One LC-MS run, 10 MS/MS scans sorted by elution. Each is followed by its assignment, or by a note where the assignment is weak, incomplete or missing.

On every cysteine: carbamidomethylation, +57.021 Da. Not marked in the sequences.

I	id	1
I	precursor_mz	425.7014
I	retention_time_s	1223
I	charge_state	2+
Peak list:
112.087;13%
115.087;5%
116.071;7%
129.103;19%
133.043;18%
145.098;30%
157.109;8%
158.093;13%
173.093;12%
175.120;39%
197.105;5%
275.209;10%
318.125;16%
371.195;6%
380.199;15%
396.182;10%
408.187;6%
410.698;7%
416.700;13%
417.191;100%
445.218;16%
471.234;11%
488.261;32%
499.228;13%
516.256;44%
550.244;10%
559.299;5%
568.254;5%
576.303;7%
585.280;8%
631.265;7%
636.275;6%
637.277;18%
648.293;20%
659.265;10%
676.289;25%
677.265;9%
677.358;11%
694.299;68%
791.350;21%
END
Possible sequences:
- RGSGSACR | almost certain, 99%
Precursor error: +0.8 ppm
Explained intensity: 70%
Measured neutral mass: 849.388 Da
Order not shown by the fragments: G4-S5
Ion assignments: 112.09 (immonium R-NH3), 133.04 (immonium C(cam)), 157.11 (y1-H2O), 158.09 (y1-NH3), 175.12 (y1), 197.11 (b2-NH3), 318.13 (y2-NH3), 416.70 (parent-H2O++), 417.19 (parent-NH3++), 445.22 (b5), 488.26 (a6), 499.23 (b6-NH3), 516.26 (b6), 550.24 (y5), 637.28 (y6), 648.29 (a7), 659.27 (b7-NH3), 676.29 (b7), 677.27 (y7-NH3), 694.30 (y7)

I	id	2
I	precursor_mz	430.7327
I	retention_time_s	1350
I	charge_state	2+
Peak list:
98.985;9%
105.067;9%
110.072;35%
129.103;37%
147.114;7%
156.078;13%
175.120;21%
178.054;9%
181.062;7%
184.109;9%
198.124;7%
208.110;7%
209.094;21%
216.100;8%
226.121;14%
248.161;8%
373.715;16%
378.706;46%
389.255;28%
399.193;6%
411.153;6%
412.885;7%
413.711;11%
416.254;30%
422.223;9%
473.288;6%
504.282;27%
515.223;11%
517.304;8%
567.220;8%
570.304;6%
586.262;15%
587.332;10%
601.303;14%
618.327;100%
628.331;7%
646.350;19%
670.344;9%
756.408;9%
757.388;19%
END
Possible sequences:
- NKNDLTR | almost certain, 99%
Precursor error: -0.4 ppm
Explained intensity: 35%
Measured neutral mass: 859.451 Da
Order not shown by the fragments: L5-T6
Ion assignments: 175.12 (y1), 226.12 (b2-NH3), 373.72 (y6++), 389.26 (y3), 422.22 (parent-NH3++), 504.28 (y4), 601.30 (y5-NH3), 618.33 (y5)

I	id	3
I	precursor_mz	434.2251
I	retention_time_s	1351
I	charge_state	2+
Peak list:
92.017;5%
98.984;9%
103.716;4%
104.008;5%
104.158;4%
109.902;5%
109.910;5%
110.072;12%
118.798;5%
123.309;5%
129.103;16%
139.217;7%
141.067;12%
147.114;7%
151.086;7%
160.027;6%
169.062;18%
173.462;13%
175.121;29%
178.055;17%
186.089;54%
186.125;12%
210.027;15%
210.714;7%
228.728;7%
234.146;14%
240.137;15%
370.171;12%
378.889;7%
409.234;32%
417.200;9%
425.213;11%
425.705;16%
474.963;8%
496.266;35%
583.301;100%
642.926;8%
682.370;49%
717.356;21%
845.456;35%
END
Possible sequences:
- ANVSSPHR | almost certain, 99%
Precursor error: -0.2 ppm
Explained intensity: 50%
Measured neutral mass: 866.436 Da
Order not shown by the fragments: A1-N2, P6-H7
Ion assignments: 110.07 (immonium H), 169.06 (b2-NH3), 175.12 (y1), 186.09 (b2), 409.23 (y3), 496.27 (y4), 583.30 (y5), 682.37 (y6)

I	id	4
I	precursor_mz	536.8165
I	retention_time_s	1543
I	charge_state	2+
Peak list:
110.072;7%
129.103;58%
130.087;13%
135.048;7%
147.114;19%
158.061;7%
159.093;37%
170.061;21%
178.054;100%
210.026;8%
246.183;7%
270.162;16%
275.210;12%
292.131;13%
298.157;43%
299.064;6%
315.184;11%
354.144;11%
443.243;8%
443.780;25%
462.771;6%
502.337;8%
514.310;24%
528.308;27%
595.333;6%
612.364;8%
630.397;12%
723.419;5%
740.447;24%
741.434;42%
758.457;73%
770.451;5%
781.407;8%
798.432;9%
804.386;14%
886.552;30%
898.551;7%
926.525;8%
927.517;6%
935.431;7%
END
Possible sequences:
- WKQQNLKK | almost certain, 99%
Precursor error: -0.4 ppm
Explained intensity: 59%
Measured neutral mass: 1071.618 Da
Order not shown by the fragments: N5-L6
Ion assignments: 129.10 (y1-H2O), 130.09 (y1-NH3), 147.11 (y1), 159.09 (immonium W), 275.21 (y2), 298.16 (b2-NH3), 315.18 (b2), 443.24 (b3), 443.78 (y7++), 502.34 (y4), 528.31 (parent-NH3++), 630.40 (y5), 741.43 (y6-NH3), 758.46 (y6), 781.41 (b6-NH3), 798.43 (b6), 886.55 (y7), 926.53 (b7)

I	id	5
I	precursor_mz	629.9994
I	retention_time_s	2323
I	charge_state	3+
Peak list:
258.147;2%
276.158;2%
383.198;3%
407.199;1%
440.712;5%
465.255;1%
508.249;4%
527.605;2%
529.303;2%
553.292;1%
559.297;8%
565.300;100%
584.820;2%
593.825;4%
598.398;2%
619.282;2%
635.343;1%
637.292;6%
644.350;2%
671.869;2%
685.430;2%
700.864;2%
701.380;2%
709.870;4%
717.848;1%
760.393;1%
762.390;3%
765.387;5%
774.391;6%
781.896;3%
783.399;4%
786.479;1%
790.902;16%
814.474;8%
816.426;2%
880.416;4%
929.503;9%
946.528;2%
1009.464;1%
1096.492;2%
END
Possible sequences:
- SGLGLHSSFSRVMIGSPR | about even, 60%
Measured neutral mass: 1886.976 Da
Ion assignments: 258.15 (b3), 529.30 (y5), 565.30 (b6), 765.39 (b15++)

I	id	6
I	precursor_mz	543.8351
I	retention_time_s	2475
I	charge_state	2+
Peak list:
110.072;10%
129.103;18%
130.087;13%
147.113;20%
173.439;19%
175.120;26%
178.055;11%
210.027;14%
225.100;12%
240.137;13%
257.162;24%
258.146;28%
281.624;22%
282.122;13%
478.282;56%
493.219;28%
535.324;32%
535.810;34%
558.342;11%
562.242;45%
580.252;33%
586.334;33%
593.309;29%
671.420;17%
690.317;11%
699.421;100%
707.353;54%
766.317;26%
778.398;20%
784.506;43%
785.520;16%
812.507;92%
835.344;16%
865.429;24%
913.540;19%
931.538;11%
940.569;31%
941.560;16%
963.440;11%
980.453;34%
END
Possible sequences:
- RQTSILIQK | highly likely, 95%
Precursor error: -0.0 ppm
Explained intensity: 43%
Measured neutral mass: 1085.656 Da
Order not shown by the fragments: R1-I5
Ion assignments: 129.10 (y1-H2O), 130.09 (y1-NH3), 147.11 (y1), 257.16 (y2-H2O), 258.15 (y2-NH3), 535.32 (parent-NH3++), 558.34 (a5), 586.33 (b5), 699.42 (b6), 784.51 (y7-H2O), 812.51 (b7), 913.54 (y8-NH3), 940.57 (b8)

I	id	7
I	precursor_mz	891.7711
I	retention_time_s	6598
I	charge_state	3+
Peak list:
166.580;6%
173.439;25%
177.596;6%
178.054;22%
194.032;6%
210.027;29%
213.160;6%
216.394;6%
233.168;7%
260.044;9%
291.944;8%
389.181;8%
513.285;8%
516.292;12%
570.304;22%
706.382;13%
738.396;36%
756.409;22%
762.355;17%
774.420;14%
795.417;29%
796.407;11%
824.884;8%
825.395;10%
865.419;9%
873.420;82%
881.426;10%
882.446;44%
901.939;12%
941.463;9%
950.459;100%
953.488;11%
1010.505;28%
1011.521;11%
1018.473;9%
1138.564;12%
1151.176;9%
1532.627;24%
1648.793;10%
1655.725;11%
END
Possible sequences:
- GFTGLQGLPGPPGPSGDQGASGPAGPSGPR | highly likely, 90%
Precursor error: -1.1 ppm
Explained intensity: 62%
Measured neutral mass: 2672.291 Da
Order not shown by the fragments: G1-L8, P12-D17, P23-A24, P26-R30
Ion assignments: 513.29 (y5), 570.30 (y6), 738.40 (y8), 756.41 (b8-H2O), 774.42 (b8), 795.42 (y9), 824.88 (y19++), 865.42 (y10-NH3), 873.42 (y20++), 882.45 (y10), 901.94 (y21++), 941.46 (y22-H2O++), 950.46 (y22++), 953.49 (y11), 1010.51 (y12), 1138.56 (y13), 1648.79 (y19)

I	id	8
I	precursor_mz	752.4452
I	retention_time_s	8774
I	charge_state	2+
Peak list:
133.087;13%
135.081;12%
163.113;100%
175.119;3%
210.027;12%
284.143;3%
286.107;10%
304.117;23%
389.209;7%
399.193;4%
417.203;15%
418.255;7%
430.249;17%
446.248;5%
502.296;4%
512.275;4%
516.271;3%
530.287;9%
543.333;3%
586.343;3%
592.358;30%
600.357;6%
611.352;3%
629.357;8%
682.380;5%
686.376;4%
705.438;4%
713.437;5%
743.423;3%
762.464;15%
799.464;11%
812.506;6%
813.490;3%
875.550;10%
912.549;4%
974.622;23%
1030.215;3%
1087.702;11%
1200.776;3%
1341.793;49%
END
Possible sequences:
- VTSEVLTCIKLIK | highly likely, 90%
Precursor error: +1.1 ppm
Explained intensity: 14%
Measured neutral mass: 1502.876 Da
Order not shown by the fragments: V1-E4, T7-K13
Ion assignments: 389.21 (a4), 399.19 (b4-H2O), 417.20 (b4), 516.27 (b5), 600.36 (y10-NH3++), 611.35 (b6-H2O), 629.36 (b6), 875.55 (y7), 1087.70 (y9)

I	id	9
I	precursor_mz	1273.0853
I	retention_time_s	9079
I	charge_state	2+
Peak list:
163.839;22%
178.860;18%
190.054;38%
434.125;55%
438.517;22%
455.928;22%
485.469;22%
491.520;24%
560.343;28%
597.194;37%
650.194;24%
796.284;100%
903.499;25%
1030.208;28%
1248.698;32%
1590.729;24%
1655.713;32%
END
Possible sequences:
- (ac)-M(ox)EDYQAAEETAFVVDEVSNIVK | highly likely, 90%
Precursor error: -0.7 ppm
Explained intensity: 52%
Measured neutral mass: 2544.156 Da
Order not shown by the fragments: E2-D3, Q5-A6, A7-A11, F12-V17, S18-K22
Ion assignments: 190.05 (b1), 434.13 (b3), 560.34 (y5), 597.19 (b4), 796.28 (b6), 1248.70 (y11)

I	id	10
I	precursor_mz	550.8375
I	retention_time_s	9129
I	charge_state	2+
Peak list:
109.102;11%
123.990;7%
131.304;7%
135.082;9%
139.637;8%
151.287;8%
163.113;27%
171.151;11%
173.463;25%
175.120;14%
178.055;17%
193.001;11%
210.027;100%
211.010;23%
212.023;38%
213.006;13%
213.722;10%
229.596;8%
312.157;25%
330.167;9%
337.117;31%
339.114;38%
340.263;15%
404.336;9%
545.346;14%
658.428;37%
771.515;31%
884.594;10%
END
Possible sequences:
- EISLLKELR | more likely than not, 80%
- ESIILKLER | less likely, 10%
Measured neutral mass: 1099.660 Da
Ion assignments (first sequence): 175.12 (y1), 312.16 (b3-H2O), 330.17 (b3), 545.35 (y4), 658.43 (y5), 771.52 (y6)

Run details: The sample under study is from Homo sapiens. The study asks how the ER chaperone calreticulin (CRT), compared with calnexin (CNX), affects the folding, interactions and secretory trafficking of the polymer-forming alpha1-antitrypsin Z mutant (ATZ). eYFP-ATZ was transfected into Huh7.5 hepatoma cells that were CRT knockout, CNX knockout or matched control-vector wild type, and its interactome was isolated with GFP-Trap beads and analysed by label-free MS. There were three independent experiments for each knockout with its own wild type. The sample: strain: Huh7.5; material: hepatoma cells; treatment: transfected with eYFP-ATZ; extract: GFP-Trap pull-down of eYFP-ATZ. The protease used was trypsin. Precursor fragmentation: HCD.